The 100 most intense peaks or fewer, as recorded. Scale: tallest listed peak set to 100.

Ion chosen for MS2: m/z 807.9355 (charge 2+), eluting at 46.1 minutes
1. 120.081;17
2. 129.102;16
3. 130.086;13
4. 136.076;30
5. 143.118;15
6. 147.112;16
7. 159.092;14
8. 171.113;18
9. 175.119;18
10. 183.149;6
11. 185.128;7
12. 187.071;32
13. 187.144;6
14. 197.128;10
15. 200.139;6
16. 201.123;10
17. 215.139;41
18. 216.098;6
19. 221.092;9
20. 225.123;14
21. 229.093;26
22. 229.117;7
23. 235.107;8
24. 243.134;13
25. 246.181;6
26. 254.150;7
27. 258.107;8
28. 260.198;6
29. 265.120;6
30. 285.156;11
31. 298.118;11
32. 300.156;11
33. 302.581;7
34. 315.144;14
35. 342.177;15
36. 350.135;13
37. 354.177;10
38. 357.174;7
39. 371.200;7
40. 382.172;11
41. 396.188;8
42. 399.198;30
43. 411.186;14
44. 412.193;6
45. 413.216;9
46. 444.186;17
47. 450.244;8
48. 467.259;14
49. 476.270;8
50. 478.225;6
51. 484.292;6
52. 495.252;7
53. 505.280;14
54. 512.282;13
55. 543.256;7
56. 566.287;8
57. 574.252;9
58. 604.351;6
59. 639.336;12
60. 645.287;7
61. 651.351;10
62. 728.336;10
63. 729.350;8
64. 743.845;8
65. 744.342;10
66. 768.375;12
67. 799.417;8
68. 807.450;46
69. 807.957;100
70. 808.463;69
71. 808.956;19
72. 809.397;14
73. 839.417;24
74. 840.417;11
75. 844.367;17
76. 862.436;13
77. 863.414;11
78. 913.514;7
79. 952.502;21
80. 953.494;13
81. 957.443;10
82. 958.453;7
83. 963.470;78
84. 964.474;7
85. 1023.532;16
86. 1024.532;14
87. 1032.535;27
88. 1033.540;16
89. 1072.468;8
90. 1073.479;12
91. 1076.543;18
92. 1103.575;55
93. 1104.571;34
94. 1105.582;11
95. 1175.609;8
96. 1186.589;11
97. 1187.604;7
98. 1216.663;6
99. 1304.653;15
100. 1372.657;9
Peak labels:
| m/z | ion |
|---|---|
| 147.112 | y(1) |
| 260.198 | y(2) |
| 505.280 | y(4) |
| 604.351 | y(5) |
| 862.436 | y(7) |
| 1032.535 | y(9) |
| 1103.575 | y(10) |
| 1216.663 | y(11) |
| 171.113 | b(2) |
| 285.156 | b(3) |
| 399.198 | b(4) |
| 512.282 | b(5) |
| 129.102 | y(1)-H2O |
| 130.086 | y(1)-NH3 |
| 382.172 | b(4)-NH3 |
| 495.252 | b(5)-NH3 |
| 566.287 | b(6)-NH3 |
| 143.118 | a(2) |
| 484.292 | a(5) |
| 799.417 | precursor-NH3 2+ |
| 300.156 | int GIE |
| 342.177 | int NNI |
| 413.216 | int NNIA |
| 1033.540 | y(9) M+1 |
| 1104.571 | y(10) M+1 |
| 1105.582 | y(10) M+2 |
Call: AVNNIAGIEEVNMIK (confidence 0.99)
Modifications: none
Explained intensity: 26%
Source protein: Transcription factor BTF3 homolog 4 (BTF3L4, Q96K17)
Protein positions: 47-61
Organism: Homo sapiens
Cleavage: one end was not made by the enzyme
Stretches of unproven order: A1-V2, G7-I8, N12-M13

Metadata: Sample species: Homo sapiens. Experimental condition: strain: HBMEC (human brain microvascular endothelial cells). Enzymatic digestion was performed using trypsin. For these measurements the instrument was Q Exactive HF and fragmentation was done by HCD.